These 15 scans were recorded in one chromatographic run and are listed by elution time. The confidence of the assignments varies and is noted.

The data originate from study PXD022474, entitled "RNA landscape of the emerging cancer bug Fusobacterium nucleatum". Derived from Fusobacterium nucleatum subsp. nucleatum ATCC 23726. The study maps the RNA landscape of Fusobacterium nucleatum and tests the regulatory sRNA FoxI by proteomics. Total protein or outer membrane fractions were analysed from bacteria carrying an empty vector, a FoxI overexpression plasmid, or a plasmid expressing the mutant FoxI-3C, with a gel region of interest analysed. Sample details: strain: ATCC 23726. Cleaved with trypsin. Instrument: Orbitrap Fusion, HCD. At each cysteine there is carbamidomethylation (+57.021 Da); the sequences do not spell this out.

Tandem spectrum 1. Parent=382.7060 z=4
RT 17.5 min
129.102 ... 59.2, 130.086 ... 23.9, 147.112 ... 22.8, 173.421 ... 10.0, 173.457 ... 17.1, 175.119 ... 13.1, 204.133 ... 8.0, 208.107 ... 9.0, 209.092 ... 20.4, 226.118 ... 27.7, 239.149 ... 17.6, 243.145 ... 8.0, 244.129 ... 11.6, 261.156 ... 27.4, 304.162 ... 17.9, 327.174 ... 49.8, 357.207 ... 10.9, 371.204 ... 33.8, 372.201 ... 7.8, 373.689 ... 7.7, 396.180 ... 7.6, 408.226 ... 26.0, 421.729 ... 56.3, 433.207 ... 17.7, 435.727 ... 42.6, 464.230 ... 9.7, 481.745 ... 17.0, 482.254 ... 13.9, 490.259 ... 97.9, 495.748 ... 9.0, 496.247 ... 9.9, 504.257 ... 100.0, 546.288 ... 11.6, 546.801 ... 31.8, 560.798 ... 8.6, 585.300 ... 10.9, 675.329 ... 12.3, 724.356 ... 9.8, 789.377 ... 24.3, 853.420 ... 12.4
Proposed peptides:
#1 VREAEREHIFNK: 99%
Fragment matches:
* 147.112 = y1
* 261.156 = y2
* 408.226 = y3
* 585.300 = b5
* 371.204 = b6 2+
* 435.727 = b7 2+
* 504.257 = b8 2+
* 560.798 = b9 2+
* 129.102 = y1-H2O
* 130.086 = y1-NH3
* 243.145 = y2-H2O
* 244.129 = y2-NH3
* 239.149 = b2-NH3
* 853.420 = b7-NH3
* 495.748 = b8-NH3 2+
* 496.247 = b8-NH3 2+ isotope
Probably mixed in: INKNEIEER, 3+, precursor 382.20. Ions: y1 175.119, y2 304.162, y3 433.207, y4 546.288, y5 675.329, y6 789.377

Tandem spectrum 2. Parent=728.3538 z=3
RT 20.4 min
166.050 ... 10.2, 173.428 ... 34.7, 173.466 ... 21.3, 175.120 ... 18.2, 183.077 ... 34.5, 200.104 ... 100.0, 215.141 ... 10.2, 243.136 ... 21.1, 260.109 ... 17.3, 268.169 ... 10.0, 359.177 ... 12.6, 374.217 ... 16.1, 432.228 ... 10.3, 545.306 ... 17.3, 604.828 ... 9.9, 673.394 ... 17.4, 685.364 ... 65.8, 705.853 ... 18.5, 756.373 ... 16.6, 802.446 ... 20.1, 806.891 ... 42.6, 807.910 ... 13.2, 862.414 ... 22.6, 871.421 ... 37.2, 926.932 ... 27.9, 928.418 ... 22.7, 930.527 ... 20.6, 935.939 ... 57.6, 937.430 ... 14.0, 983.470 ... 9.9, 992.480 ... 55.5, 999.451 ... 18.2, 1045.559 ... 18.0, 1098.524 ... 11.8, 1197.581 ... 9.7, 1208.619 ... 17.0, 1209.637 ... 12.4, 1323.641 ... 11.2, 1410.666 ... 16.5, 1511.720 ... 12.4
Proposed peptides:
#1 AQIEETTSDYDKEKLQER: 99%
Fragment matches:
* 175.120 = y1
* 432.228 = y3
* 545.306 = y4
* 673.394 = y5
* 802.446 = y6
* 930.527 = y7
* 1045.559 = y8
* 1208.619 = y9
* 604.828 = y9 2+
* 1323.641 = y10
* 1410.666 = y11
* 705.853 = y11 2+
* 1511.720 = y12
* 756.373 = y12 2+
* 806.891 = y13 2+
* 871.421 = y14 2+
* 935.939 = y15 2+
* 992.480 = y16 2+
* 200.104 = b2
* 862.414 = y14-H2O 2+
* 926.932 = y15-H2O 2+
* 983.470 = y16-H2O 2+
* 183.077 = b2-NH3
* 215.141 = internal IE-CO
* 243.136 = internal IE

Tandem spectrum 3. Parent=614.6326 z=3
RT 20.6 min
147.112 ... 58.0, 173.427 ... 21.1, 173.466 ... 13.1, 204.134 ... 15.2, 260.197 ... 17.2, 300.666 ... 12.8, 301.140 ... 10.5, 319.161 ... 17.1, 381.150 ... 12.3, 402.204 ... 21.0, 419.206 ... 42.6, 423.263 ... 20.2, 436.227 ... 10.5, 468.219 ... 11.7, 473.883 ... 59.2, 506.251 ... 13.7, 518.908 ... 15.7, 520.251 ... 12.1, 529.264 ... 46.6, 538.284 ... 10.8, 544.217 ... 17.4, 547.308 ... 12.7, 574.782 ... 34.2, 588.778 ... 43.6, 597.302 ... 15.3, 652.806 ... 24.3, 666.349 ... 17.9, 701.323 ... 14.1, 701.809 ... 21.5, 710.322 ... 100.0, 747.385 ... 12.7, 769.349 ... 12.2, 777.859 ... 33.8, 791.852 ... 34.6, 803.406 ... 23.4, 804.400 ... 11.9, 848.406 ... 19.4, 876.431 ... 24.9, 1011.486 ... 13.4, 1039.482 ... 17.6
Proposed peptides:
#1 RFDKAEEYHQDYLK: 99%
Fragment matches:
* 147.112 = y1
* 260.197 = y2
* 423.263 = y3
* 538.284 = y4
* 666.349 = y5
* 803.406 = y6
* 402.204 = y6 2+
* 419.206 = b3
* 547.308 = b4
* 747.385 = b6
* 876.431 = b7
* 1039.482 = b8
* 520.251 = b8 2+
* 588.778 = b9 2+
* 652.806 = b10 2+
* 710.322 = b11 2+
* 791.852 = b12 2+
* 848.406 = b13 2+
* 300.666 = b5-H2O 2+
* 701.323 = b11-H2O 2+
* 701.809 = b11-NH3 2+
* 544.217 = internal YHQD

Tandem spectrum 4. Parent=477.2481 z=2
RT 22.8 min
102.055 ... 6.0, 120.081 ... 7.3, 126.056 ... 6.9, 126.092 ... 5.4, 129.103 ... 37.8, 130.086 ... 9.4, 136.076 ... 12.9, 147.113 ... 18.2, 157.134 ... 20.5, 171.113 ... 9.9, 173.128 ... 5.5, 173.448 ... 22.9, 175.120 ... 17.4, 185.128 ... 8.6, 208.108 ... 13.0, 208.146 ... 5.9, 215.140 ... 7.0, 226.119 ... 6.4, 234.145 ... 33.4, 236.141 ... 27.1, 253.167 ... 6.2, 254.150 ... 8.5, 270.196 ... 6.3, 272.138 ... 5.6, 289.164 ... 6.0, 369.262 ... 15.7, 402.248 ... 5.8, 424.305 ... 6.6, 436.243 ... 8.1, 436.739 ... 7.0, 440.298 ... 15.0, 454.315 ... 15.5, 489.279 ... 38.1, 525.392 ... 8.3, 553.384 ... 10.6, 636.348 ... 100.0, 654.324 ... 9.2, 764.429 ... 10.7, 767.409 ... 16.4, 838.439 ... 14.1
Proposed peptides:
#1 (ac)-M(ox)KFSINR: 98%
Fragment matches:
* 175.120 = y1
* 289.164 = y2
* 402.248 = y3
* 489.279 = y4
* 636.348 = y5
* 272.138 = y2-NH3
* 236.141 = y4-H2O 2+
* 254.150 = b2-CH4SO
* 120.081 = imm. F

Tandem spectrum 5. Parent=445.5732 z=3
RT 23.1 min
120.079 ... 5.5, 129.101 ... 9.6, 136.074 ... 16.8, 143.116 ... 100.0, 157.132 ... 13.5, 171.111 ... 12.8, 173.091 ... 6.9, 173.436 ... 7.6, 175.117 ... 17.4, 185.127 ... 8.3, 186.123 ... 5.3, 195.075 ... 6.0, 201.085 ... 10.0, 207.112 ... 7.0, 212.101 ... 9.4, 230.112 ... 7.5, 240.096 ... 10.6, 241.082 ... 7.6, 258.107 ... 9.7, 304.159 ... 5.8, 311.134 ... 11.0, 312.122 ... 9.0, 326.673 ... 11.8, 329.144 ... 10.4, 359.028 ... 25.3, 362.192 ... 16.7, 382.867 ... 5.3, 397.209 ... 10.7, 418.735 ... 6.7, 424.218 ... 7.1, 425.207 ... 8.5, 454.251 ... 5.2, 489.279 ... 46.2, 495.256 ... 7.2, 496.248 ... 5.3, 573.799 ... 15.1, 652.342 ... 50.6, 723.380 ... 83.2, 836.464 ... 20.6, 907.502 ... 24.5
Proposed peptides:
#1 GIQEAIAYGKER: 99%
Fragment matches:
* 175.117 = y1
* 304.159 = y2
* 489.279 = y4
* 652.342 = y5
* 326.673 = y5 2+
* 723.380 = y6
* 362.192 = y6 2+
* 836.464 = y7
* 418.735 = y7 2+
* 907.502 = y8
* 454.251 = y8 2+
* 171.111 = b2
* 573.799 = y10-H2O 2+
* 143.116 = a2
* 157.132 = internal AI-CO
* 173.091 = internal EA-CO
* 185.127 = internal AI
* 186.123 = internal GK
* 201.085 = internal EA
* 230.112 = internal QE-CO
* 240.096 = internal QE-H2O
* 258.107 = internal QE
* 311.134 = internal QEA-H2O
* 329.144 = internal QEA
* 136.074 = imm. Y

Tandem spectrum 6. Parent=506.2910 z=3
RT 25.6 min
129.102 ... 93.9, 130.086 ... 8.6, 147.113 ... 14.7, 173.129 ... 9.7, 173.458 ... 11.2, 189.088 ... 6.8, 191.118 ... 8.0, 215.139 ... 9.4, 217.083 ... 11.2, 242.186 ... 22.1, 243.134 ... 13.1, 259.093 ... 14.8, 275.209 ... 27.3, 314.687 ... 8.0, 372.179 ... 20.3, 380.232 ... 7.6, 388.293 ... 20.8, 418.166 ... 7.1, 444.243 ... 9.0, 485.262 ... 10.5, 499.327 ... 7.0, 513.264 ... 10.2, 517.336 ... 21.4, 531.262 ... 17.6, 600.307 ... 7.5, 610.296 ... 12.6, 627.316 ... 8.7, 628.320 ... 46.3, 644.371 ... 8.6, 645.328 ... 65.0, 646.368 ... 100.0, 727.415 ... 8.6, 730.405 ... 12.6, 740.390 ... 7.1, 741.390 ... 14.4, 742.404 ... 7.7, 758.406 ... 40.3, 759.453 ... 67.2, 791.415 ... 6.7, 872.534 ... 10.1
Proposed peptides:
#1 KVSESNLLEELKK: 65%
#2 KVSENSLLEELKK: 35%
The evidence is split between these peptides.
Fragment matches (first sequence):
* 147.113 = y1
* 275.209 = y2
* 388.293 = y3
* 517.336 = y4
* 646.368 = y5
* 759.453 = y6
* 380.232 = y6 2+
* 872.534 = y7
* 444.243 = b4
* 645.328 = b6
* 758.406 = b7
* 129.102 = y1-H2O
* 130.086 = y1-NH3
* 499.327 = y4-H2O
* 314.687 = y5-H2O 2+
* 513.264 = b5-H2O
* 627.316 = b6-H2O
* 740.390 = b7-H2O
* 741.390 = b7-NH3
* 730.405 = a7
* 189.088 = internal SE-CO
* 215.139 = internal LE-CO
* 217.083 = internal SE
* 242.186 = internal LK
* 243.134 = internal LE
* 259.093 = internal EE
* 372.179 = internal LEE
* 485.262 = internal LLEE

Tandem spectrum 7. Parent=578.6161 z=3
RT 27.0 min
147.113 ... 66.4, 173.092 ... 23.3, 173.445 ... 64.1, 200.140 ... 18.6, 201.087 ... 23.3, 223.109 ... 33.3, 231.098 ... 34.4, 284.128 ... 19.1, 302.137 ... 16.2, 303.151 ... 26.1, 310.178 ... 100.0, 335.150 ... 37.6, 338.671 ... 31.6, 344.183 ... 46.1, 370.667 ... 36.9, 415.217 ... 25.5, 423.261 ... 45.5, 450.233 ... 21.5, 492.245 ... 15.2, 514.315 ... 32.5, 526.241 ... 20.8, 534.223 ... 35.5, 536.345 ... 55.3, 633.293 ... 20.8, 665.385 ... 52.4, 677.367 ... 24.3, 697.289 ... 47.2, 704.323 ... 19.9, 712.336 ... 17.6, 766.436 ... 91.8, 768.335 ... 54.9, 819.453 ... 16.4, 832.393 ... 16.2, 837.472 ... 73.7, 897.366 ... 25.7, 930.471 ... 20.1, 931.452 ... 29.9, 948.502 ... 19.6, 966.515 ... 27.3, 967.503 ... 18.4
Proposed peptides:
#1 M(ox)EKEYAEATELLYK: 99%
Fragment matches:
* 147.113 = y1
* 310.178 = y2
* 423.261 = y3
* 536.345 = y4
* 665.385 = y5
* 766.436 = y6
* 837.472 = y7
* 966.515 = y8
* 534.223 = b4
* 697.289 = b5
* 897.366 = b7
* 948.502 = y8-H2O
* 633.293 = b5-CH4SO
* 704.323 = b12-NH3 2+
* 173.092 = internal AT
* 201.087 = internal AE
* 231.098 = internal TE
* 302.137 = internal EAT
* 344.183 = internal TEL
* 415.217 = internal ATEL
* 492.245 = internal KEYA

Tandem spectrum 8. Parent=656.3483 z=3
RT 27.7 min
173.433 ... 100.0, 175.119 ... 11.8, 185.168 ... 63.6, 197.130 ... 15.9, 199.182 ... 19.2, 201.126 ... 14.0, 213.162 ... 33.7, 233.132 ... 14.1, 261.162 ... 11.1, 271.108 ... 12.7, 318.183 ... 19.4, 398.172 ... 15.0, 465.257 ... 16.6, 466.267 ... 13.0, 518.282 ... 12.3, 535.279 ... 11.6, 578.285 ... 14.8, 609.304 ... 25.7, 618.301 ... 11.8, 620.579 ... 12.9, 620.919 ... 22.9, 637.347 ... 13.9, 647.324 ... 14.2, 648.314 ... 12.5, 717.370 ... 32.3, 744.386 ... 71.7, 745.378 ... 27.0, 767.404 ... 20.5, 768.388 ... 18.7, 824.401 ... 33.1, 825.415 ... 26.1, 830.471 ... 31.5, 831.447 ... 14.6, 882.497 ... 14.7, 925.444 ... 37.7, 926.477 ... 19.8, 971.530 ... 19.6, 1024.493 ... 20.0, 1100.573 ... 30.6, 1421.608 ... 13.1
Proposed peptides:
#1 M(ox)LDNKVILVTGGTGSFGNK: 90%
Fragment matches:
* 261.162 = y2
* 318.183 = y3
* 465.257 = y4
* 609.304 = y6
* 824.401 = y9
* 925.444 = y10
* 1024.493 = y11
* 618.301 = b5
* 717.370 = b6
* 830.471 = b7
* 197.130 = b2-CH4SO
* 233.132 = a2

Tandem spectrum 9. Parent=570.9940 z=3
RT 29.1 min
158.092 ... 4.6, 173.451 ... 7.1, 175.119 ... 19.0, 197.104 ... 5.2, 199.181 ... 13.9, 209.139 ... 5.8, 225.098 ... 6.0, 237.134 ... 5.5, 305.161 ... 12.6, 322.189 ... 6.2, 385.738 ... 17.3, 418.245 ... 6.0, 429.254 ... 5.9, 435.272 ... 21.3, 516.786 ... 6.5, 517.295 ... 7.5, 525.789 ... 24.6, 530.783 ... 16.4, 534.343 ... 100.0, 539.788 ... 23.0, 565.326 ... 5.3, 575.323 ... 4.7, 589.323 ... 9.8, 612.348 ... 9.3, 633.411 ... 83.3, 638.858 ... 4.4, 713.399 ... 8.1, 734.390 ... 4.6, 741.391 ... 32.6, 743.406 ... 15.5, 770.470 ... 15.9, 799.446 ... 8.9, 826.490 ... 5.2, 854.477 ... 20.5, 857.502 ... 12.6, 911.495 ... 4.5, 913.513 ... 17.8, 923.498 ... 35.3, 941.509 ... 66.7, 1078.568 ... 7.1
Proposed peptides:
#1 LINRDELSHVVLFR: 99%
Fragment matches:
* 175.119 = y1
* 322.189 = y2
* 435.272 = y3
* 534.343 = y4
* 633.411 = y5
* 770.470 = y6
* 385.738 = y6 2+
* 857.502 = y7
* 429.254 = y7 2+
* 799.446 = y13 2+
* 612.348 = b5
* 741.391 = b6
* 854.477 = b7
* 941.509 = b8
* 1078.568 = b9
* 539.788 = b9 2+
* 589.323 = b10 2+
* 638.858 = b11 2+
* 158.092 = y1-NH3
* 305.161 = y2-NH3
* 418.245 = y3-NH3
* 734.390 = y12-NH3 2+
* 923.498 = b8-H2O
* 530.783 = b9-H2O 2+
* 199.181 = a2
* 713.399 = a6
* 913.513 = a8
* 197.104 = internal SH-CO
* 209.139 = internal HV-CO
* 225.098 = internal SH
* 237.134 = internal HV

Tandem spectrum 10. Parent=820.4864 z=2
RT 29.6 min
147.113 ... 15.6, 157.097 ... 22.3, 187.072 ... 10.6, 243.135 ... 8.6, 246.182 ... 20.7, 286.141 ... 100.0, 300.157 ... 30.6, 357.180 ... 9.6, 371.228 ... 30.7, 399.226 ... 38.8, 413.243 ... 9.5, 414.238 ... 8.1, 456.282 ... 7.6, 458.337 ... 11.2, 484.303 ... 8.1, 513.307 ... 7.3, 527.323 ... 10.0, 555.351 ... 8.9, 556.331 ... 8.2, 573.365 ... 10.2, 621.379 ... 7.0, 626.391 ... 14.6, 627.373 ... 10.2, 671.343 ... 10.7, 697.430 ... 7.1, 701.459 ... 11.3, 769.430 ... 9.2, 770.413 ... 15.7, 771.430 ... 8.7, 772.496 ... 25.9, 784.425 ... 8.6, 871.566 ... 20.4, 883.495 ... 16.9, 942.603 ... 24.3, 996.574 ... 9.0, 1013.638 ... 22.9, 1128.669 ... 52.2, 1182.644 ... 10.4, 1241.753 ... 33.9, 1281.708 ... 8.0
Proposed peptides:
#1 VGEIIDAAVAKDVIVK: 99%
Fragment matches:
* 147.113 = y1
* 246.182 = y2
* 458.337 = y4
* 573.365 = y5
* 701.459 = y6
* 772.496 = y7
* 871.566 = y8
* 942.603 = y9
* 1013.638 = y10
* 1128.669 = y11
* 1241.753 = y12
* 621.379 = y12 2+
* 157.097 = b2
* 286.141 = b3
* 399.226 = b4
* 1182.644 = b12
* 1281.708 = b13
* 555.351 = y5-H2O
* 371.228 = a4
* 187.072 = internal GE
* 243.135 = internal EI
* 300.157 = internal GEI
* 357.180 = internal DAAV
* 413.243 = internal GEII
* 414.238 = internal VAKD
* 456.282 = internal KDVI

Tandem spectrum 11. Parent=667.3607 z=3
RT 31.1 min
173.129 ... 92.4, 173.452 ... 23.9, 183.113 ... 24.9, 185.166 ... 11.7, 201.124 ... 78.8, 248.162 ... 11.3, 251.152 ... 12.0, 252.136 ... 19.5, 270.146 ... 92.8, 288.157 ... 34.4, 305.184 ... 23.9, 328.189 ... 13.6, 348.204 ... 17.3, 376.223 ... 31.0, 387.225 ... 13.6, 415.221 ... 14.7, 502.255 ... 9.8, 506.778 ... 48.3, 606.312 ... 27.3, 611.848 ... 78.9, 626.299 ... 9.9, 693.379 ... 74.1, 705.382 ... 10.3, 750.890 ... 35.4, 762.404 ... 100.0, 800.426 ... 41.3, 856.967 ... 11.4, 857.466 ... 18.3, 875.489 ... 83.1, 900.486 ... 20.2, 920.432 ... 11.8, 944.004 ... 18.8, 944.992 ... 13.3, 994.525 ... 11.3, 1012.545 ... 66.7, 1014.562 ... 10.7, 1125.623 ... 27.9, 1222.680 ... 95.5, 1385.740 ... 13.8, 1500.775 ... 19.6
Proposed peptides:
#1 ISSLVDYPLHLGVTEAGTK: 99%
Fragment matches:
* 248.162 = y2
* 305.184 = y3
* 376.223 = y4
* 606.312 = y6
* 705.382 = y7
* 762.404 = y8
* 875.489 = y9
* 1012.545 = y10
* 506.778 = y10 2+
* 1125.623 = y11
* 1222.680 = y12
* 611.848 = y12 2+
* 1385.740 = y13
* 693.379 = y13 2+
* 1500.775 = y14
* 750.890 = y14 2+
* 800.426 = y15 2+
* 856.967 = y16 2+
* 900.486 = y17 2+
* 944.004 = y18 2+
* 201.124 = b2
* 288.157 = b3
* 857.466 = y9-H2O
* 994.525 = y10-H2O
* 183.113 = b2-H2O
* 270.146 = b3-H2O
* 173.129 = a2
* 251.152 = internal LH
* 328.189 = internal LVD
* 348.204 = internal PLH
* 387.225 = internal SSLV
* 415.221 = internal SLVD

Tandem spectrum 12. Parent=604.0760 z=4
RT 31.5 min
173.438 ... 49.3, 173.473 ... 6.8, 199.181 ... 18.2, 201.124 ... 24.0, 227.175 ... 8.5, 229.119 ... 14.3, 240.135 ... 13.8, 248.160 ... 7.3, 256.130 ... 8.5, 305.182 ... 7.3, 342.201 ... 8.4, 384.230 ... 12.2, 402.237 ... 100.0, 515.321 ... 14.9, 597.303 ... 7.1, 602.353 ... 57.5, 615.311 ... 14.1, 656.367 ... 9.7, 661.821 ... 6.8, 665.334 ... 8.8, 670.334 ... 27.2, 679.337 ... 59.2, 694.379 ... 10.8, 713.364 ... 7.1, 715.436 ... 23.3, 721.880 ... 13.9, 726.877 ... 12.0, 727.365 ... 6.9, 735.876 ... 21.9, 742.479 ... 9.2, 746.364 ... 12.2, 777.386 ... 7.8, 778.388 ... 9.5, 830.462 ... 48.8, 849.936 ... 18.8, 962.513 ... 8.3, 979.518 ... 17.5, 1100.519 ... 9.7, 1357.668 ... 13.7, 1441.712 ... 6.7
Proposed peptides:
#1 EKELNERLESEIIDISLPGTK: 90%
Fragment matches:
* 248.160 = y2
* 305.182 = y3
* 402.237 = y4
* 515.321 = y5
* 602.353 = y6
* 715.436 = y7
* 830.462 = y8
* 1357.668 = b11
* 679.337 = b11 2+
* 735.876 = b12 2+
* 849.936 = b14 2+
* 384.230 = y4-H2O
* 240.135 = b2-H2O
* 670.334 = b11-H2O 2+
* 726.877 = b12-H2O 2+
* 727.365 = b12-NH3 2+
* 199.181 = internal II-CO
* 201.124 = internal IS
* 227.175 = internal II
* 229.119 = internal ID
* 256.130 = internal PGT
* 342.201 = internal IID

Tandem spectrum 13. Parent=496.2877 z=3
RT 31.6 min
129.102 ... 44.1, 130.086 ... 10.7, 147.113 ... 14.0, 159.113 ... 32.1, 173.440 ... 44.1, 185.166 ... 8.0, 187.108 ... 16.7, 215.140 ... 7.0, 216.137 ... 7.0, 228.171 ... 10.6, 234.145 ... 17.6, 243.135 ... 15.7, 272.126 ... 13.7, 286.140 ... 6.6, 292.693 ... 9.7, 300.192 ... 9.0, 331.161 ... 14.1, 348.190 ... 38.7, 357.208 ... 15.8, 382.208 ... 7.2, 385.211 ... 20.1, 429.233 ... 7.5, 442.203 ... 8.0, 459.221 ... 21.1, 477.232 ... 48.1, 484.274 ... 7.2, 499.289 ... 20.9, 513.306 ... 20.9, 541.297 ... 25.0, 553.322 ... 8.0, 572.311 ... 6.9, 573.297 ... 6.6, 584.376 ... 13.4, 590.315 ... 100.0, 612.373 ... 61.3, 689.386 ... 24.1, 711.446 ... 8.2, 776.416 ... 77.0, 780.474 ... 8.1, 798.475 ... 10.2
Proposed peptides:
#1 VKVGDIVSVIENSK: 99%
Fragment matches:
* 147.113 = y1
* 234.145 = y2
* 348.190 = y3
* 477.232 = y4
* 590.315 = y5
* 689.386 = y6
* 776.416 = y7
* 228.171 = b2
* 499.289 = b5
* 612.373 = b6
* 711.446 = b7
* 798.475 = b8
* 129.102 = y1-H2O
* 130.086 = y1-NH3
* 216.137 = y2-H2O
* 331.161 = y3-NH3
* 459.221 = y4-H2O
* 572.311 = y5-H2O
* 584.376 = a6
* 159.113 = internal VS-CO
* 187.108 = internal VS
* 215.140 = internal IE-CO
* 243.135 = internal IE
* 272.126 = internal VGD
* 286.140 = internal GDI
* 300.192 = internal IVS
* 385.211 = internal VGDI
* 429.233 = internal SVIE

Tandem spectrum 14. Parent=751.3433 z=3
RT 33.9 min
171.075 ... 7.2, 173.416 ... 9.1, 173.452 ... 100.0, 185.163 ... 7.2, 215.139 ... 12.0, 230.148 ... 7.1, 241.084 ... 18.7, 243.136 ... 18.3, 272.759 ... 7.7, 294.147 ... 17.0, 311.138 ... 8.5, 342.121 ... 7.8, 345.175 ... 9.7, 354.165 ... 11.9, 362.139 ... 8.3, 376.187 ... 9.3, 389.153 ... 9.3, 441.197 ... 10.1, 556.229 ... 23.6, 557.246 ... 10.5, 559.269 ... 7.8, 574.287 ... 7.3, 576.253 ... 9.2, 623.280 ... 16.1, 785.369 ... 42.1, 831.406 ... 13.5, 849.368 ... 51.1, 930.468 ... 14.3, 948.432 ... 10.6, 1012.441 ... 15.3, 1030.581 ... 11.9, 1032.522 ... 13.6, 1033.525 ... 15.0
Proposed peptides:
#1 LEINVDM(ox)VYFYPEDVDM(ox)K: 90%
Fragment matches:
* 294.147 = y2
* 623.280 = y5
* 849.368 = y7
* 1012.441 = y8
* 243.136 = b2
* 831.406 = b7
* 930.468 = b8
* 785.369 = y7-CH4SO
* 215.139 = a2
* 362.139 = internal VDM(ox)
* 556.229 = internal PEDVD
* 557.246 = internal M(ox)VYF

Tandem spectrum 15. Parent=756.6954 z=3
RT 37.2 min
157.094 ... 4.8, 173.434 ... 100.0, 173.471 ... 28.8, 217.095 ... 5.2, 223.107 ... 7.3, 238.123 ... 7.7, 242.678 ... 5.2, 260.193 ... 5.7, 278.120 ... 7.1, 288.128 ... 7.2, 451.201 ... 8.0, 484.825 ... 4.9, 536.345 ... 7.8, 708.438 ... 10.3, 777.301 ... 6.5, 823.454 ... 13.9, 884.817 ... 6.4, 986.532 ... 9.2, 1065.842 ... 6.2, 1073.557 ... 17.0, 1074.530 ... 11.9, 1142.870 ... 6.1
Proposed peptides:
#1 YNDEPSAFSALSYDTAYLLK: 90%
Fragment matches:
* 260.193 = y2
* 536.345 = y4
* 708.438 = y6
* 823.454 = y7
* 986.532 = y8
* 1073.557 = y9
* 777.301 = b7